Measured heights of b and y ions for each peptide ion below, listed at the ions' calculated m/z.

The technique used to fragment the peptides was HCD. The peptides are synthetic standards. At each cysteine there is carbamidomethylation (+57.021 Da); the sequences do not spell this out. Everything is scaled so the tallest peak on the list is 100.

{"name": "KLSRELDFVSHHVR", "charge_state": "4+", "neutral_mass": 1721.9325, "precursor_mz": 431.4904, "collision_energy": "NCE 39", "peak_list": [[175.119, 67, "y1"], [206.127, 32, "y3(2+)"], [242.186, 1, "b2"], [274.187, 46, "y2"], [274.656, 28, "y4(2+)"], [318.172, 19, "y5(2+)"], [367.706, 5, "y6(2+)"], [411.246, 100, "y3"], [421.740, 8, "b7(2+)"], [441.241, 6, "y7(2+)"], [494.592, 3, "y12(3+)"], [495.274, 2, "b8(2+)"], [498.754, 2, "y8(2+)"], [532.286, 10, "y13(3+)"], [548.305, 38, "y4"], [635.337, 76, "y5"], [727.446, 1, "b6"], [734.406, 12, "y6"], [741.384, 2, "y12(2+)"], [842.473, 8, "b7"], [881.474, 3, "y7"], [989.541, 3, "b8"], [996.501, 2, "y8"]]}

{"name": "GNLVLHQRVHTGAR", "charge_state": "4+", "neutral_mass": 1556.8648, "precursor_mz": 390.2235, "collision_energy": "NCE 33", "peak_list": [[172.072, 24, "b2"], [175.119, 13, "y1"], [202.616, 2, "y4(2+)"], [246.156, 3, "y2"], [266.156, 1, "y7(3+)"], [271.146, 3, "y5(2+)"], [285.156, 3, "b3"], [303.178, 14, "y3"], [308.842, 1, "y8(3+)"], [317.687, 2, "b6(2+)"], [320.680, 1, "y6(2+)"], [354.529, 100, "y9(3+)"], [384.224, 1, "b4"], [392.223, 41, "y10(3+)"], [398.730, 11, "y7(2+)"], [404.225, 21, "y4"], [419.239, 3, "b11(3+)"], [425.246, 13, "y11(3+)"], [462.760, 88, "y8(2+)"], [462.941, 3, "y12(3+)"], [531.289, 85, "y9(2+)"], [541.284, 8, "y5"], [587.831, 58, "y10(2+)"], [628.355, 1, "b11(2+)"], [634.367, 2, "b6"], [637.365, 10, "y11(2+)"], [640.353, 6, "y6"]]}

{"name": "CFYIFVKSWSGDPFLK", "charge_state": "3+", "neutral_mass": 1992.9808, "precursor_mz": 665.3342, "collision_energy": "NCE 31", "peak_list": [[147.113, 22, "y1"], [204.136, 1, "y3(2+)"], [260.197, 18, "y2"], [308.106, 62, "b2"], [407.265, 2, "y3"], [471.170, 47, "b3"], [504.318, 100, "y4"], [582.806, 23, "y10(2+)"], [584.254, 6, "b4"], [619.345, 2, "y5"], [632.340, 12, "y11(2+)"], [676.366, 13, "y6"], [705.874, 33, "y12(2+)"], [731.322, 3, "b5"], [762.417, 26, "y13(2+)"], [763.398, 39, "y7"], [830.391, 2, "b6"], [843.948, 45, "y14(2+)"], [917.482, 6, "y15(2+)"], [949.478, 19, "y8"], [1036.510, 43, "y9"], [1164.605, 18, "y10"], [1263.673, 5, "y11"], [1410.742, 5, "y12"]]}

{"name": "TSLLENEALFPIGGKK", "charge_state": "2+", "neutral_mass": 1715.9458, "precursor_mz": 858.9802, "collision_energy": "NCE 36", "peak_list": [[147.113, 4, "y1"], [189.087, 15, "b2"], [275.208, 4, "y2"], [302.171, 17, "b3"], [332.229, 5, "y3"], [389.251, 29, "y4"], [415.255, 5, "b4"], [502.335, 4, "y5"], [544.298, 2, "b5"], [599.388, 100, "y6"], [658.341, 1, "b6"], [746.456, 31, "y7"], [787.383, 1, "b7"], [858.420, 2, "b8"], [859.540, 17, "y8"], [930.577, 19, "y9"], [1059.620, 9, "y10"], [1173.663, 14, "y11"], [1302.705, 12, "y12"], [1415.789, 3, "y13"]]}

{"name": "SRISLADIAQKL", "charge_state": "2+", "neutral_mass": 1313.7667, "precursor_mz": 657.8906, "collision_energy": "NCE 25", "peak_list": [[132.102, 3, "y1"], [244.140, 3, "b2"], [260.197, 38, "y2"], [357.224, 1, "b3"], [372.206, 1, "b7(2+)"], [388.255, 9, "y3"], [428.748, 9, "b8(2+)"], [444.257, 2, "b4"], [459.293, 10, "y4"], [464.267, 11, "b9(2+)"], [528.296, 5, "b10(2+)"], [557.341, 3, "b5"], [572.377, 25, "y5"], [592.343, 18, "b11(2+)"], [628.378, 8, "b6"], [687.404, 3, "y6"], [743.405, 53, "b7"], [758.441, 2, "y7"], [856.489, 34, "b8"], [871.525, 1, "y8"], [927.526, 45, "b9"], [1055.584, 100, "b10"], [1071.641, 3, "y10"]]}

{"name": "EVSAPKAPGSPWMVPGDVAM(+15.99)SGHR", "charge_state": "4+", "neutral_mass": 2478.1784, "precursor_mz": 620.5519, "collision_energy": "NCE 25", "peak_list": [[175.119, 2, "y1"], [229.118, 13, "b2"], [337.656, 3, "y6(2+)"], [348.163, 4, "y10(3+)"], [387.187, 5, "b4"], [387.190, 5, "y7(2+)"], [456.231, 4, "y4"], [473.214, 2, "y9(2+)"], [511.269, 3, "b11(2+)"], [519.243, 78, "y14(3+)"], [521.740, 100, "y10(2+)"], [548.254, 3, "y15(3+)"], [571.275, 20, "y11(2+)"], [599.612, 4, "y17(3+)"], [603.267, 7, "y5"], [604.309, 7, "b12(2+)"], [636.795, 23, "y12(2+)"], [669.829, 3, "b13(2+)"], [674.304, 4, "y6"], [683.372, 3, "b7"], [698.340, 13, "y20(3+)"], [729.834, 10, "y13(2+)"], [751.030, 12, "y22(3+)"], [773.372, 3, "y7"], [778.361, 11, "y14(2+)"], [898.914, 3, "y17(2+)"], [924.479, 13, "b10"], [1042.474, 19, "y10"]]}